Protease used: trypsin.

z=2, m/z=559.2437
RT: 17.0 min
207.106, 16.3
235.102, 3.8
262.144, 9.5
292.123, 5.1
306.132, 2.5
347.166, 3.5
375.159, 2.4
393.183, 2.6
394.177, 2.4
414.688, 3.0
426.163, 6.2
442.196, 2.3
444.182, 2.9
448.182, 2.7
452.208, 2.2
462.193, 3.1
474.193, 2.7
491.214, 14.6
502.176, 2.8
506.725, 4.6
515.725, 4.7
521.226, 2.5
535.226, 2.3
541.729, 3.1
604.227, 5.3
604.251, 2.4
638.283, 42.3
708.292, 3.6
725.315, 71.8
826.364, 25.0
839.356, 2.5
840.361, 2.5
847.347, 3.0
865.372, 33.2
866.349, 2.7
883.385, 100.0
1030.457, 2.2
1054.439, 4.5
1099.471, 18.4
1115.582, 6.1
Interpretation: SFGTSFNDSR
How sure: 0.99
Alternative assignments: none in contention
Modified residues: none | Molecular formula: C47H68N14O18 | Backbone bonds with an ion: 7 of 9 | Stretches of unproven order: N7-D8, S9-R10
Matched peaks: 235.102 is b2+ | 262.144 is y2+ | 292.123 is b3+ | 375.159 is b4-H2O+ | 393.183 is b4+ | 442.196 is y8++ | 462.193 is b5-H2O+ | 474.193 is y4-NH3+ | 491.214 is y4+ | 506.725 is y9-H2O++ | 515.725 is y9++ | 638.283 is y5+ | 708.292 is y6-NH3+ | 725.315 is y6+ | 826.364 is y7+ | 865.372 is y8-H2O+ | 866.349 is y8-NH3+ | 883.385 is y8+ | 1030.457 is y9+